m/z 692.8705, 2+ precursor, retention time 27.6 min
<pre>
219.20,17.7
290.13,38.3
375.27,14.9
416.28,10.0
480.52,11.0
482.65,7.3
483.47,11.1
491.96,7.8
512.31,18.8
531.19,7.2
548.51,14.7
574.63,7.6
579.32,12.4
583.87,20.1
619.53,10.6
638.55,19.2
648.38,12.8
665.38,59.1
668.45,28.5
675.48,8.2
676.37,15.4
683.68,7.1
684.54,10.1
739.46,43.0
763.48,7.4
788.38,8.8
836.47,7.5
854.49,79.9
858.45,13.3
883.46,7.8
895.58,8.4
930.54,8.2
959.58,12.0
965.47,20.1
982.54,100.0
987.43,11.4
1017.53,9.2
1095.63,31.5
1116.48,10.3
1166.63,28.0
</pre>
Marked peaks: y3 (375.27), y4 (512.31), y6 (668.45), y7 (739.46), y8 (854.49), y9 (982.54), y9^2 (491.96), y10 (1095.63), y10^2 (548.51), y11 (1166.63), y11^2 (583.87), y12^2 (619.53), b2 (219.20), b3 (290.13), b5 (531.19), y8-H2O (836.47), y9-NH3 (965.47), y9-H2O^2 (482.65)
Peptide: FAALQDAGVHTVR (99%)
Bond coverage: 9 of 12
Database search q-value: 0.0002
Observed mass: 1383.726 Da
Residues the ladder does not order: G8-V9, T11-R13

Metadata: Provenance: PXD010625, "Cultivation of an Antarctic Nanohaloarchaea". Cell pellet bead-beaten in RIPA buffer; proteins separated on 3-8% Tris-acetate gel, silver-stained, sliced by size range, reduced, alkylated, trypsin-digested in gel; nanoLC-MS/MS on Orbitrap Fusion Lumos. Sample conditions: run type: fraction series; organism: Candidatus Nanohaloarchaeum antarcticus with Halorubrum lacusprofundi (enrichment co-culture); material: cells (whole cell protein extract); extract: SDS-PAGE gel slice, in-gel trypsin digest; fraction: gel slice below 52 kDa. The protease used was trypsin. What were the spectra measured on? Orbitrap Fusion Lumos. The fragment scans are low resolution (about ±0.5 m/z).